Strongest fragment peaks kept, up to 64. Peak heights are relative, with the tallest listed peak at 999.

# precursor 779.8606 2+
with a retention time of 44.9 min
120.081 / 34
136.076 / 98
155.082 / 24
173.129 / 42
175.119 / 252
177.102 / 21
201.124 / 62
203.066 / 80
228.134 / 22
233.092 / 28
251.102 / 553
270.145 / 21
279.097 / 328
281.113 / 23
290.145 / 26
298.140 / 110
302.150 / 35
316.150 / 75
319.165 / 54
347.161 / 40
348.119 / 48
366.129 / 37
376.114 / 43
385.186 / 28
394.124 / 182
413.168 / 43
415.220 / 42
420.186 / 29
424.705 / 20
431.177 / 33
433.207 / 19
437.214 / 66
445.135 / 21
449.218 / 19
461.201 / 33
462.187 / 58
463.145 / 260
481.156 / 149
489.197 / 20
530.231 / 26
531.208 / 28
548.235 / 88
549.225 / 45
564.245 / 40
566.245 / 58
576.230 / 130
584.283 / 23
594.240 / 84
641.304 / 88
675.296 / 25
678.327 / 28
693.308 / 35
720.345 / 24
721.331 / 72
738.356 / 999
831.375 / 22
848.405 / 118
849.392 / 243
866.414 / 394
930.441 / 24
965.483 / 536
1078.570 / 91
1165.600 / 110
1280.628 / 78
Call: DYDSLVQPGFFDR (firm)
Modifications: none; Molecular formula: C71H99N17O23; Calculated monoisotopic mass: 1557.7100 Da; Precursor mass error: -2.1 ppm; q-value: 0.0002; Observed mass: 1557.707 Da; Order taken from the database: D1-Y2
Assigned peaks:
120.081,imm F
136.076,imm Y
155.082,int. PG
173.129,int. SL-CO
175.119,y(1)
201.124,int. SL
203.066,int. DS
228.134,int. VQ
251.102,a(2)
279.097,b(2)
290.145,y(2)
298.140,int. DSL-H2O
302.150,int. PGF
316.150,int. DSL
366.129,a(3)
376.114,b(3)-H2O
394.124,b(3)
415.220,int. DSLV
420.186,y(3)-NH3
424.705,y(7)-H2O²⁺
437.214,y(3)
449.218,int. PGFF
463.145,b(4)-H2O
481.156,b(4)
564.245,int. PGFFD
566.245,a(5)
576.230,b(5)-H2O
584.283,y(4)
594.240,b(5)
641.304,y(5)
675.296,b(6)-H2O
693.308,b(6)
720.345,y(6)-H2O
721.331,y(6)-NH3
738.356,y(6)
848.405,y(7)-H2O
849.392,y(7)-NH3
866.414,y(7)
965.483,y(8)
1078.570,y(9)
1165.600,y(10)
1280.628,y(11)

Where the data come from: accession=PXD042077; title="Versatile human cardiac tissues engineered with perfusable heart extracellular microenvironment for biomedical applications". Organism of origin: Sus scrofa domesticus. Sample details: material: decellularized heart extracellular matrix hydrogel. The protein sample was treated with trypsin for digestion. The spectra come from Q Exactive HF, and fragmentation was by HCD.